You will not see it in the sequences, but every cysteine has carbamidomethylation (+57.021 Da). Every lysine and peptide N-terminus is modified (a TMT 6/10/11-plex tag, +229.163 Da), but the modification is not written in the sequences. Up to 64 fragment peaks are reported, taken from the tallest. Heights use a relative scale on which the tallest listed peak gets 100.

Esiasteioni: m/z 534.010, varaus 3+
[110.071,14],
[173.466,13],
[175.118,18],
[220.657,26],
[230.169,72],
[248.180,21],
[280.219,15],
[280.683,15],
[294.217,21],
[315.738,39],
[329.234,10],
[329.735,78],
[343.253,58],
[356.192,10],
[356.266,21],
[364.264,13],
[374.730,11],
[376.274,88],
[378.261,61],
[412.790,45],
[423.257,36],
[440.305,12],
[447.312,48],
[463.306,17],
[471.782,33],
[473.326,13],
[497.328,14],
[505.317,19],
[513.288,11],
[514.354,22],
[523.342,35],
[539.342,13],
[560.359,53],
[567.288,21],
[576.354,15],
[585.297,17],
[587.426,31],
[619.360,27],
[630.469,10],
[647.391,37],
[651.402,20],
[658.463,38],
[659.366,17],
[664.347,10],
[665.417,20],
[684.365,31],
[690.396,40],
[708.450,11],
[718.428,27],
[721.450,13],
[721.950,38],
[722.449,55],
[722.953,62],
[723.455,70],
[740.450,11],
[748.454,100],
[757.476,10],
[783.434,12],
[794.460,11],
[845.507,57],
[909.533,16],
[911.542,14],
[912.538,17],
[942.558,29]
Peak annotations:
* 230.169 = cleaved tag
* 294.217 = b1^2
* 329.735 = b2^2
* 374.730 = y4^2
* 376.274 = y1
* 378.261 = b3^2
* 423.257 = y5^2
* 471.782 = y6^2
* 523.342 = y2
* 539.342 = b6^2
* 567.288 = PPPQF internal
* 587.426 = b1
* 630.469 = a2
* 651.402 = y3
* 658.463 = b2
* 748.454 = y4
* 845.507 = y5
* 942.558 = y6
Match: KAPPPQFK
Confidence: very high, 99%
Competing matches: nothing close
Modified residues: only the fixed ones | Monoisotopic mass: 1599.0117 Da | Matched intensity: 41% | Cleavages seen: 7 of 7 | Protein match: Vacuolar protein sorting-associated protein 17 (CTHT_0037840, G0S876) | Location: 156-163 | Neutral mass: 1599.008 Da

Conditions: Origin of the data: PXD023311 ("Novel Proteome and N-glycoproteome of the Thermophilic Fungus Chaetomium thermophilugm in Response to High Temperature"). The sample was taken from Thermochaetoides thermophila. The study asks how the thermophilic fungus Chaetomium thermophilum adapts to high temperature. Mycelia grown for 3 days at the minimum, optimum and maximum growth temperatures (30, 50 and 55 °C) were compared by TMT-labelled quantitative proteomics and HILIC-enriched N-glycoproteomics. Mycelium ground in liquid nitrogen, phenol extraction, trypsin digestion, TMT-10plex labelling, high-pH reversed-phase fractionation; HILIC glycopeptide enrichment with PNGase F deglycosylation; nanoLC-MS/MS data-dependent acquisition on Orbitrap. Sample details: strain: CGMCC 3.17990; material: mycelium; medium: CCM medium; time: 3 days growth; temperature: 30, 50 and 55 °C mixed in one TMT set; fraction: 10. Protease used: trypsin. Spectra were acquired by HCD fragmentation; the instrument was Q Exactive Plus.